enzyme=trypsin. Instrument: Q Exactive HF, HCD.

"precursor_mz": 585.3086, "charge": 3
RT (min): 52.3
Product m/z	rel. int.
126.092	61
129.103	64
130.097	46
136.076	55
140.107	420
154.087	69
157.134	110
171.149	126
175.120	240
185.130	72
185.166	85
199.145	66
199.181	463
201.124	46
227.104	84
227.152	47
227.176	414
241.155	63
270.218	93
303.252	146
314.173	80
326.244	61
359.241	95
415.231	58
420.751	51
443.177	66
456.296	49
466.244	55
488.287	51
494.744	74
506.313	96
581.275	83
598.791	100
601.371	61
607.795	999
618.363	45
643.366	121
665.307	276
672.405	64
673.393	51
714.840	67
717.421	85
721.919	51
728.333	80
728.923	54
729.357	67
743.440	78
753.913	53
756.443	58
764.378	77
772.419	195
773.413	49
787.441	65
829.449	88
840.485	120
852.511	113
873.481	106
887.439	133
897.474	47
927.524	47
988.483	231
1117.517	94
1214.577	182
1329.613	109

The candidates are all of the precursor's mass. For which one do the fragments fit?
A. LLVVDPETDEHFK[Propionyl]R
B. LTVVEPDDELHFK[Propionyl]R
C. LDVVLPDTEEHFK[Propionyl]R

Answer: A

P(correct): 90%
Peak assignments: [(175.120, "y1"), (359.241, "y2"), (506.313, "y3"), (643.366, "y4"), (772.419, "y5"), (887.439, "y6"), (988.483, "y7"), (494.744, "y7++"), (1117.517, "y8"), (1214.577, "y9"), (607.795, "y9++"), (1329.613, "y10"), (665.307, "y10++"), (714.840, "y11++"), (764.378, "y12++"), (227.176, "b2"), (326.244, "b3"), (598.791, "y9-H2O++"), (199.181, "a2"), (171.149, "internal VV-CO"), (199.145, "internal VV"), (227.104, "internal PE"), (314.173, "internal VVD"), (443.177, "internal DPET")]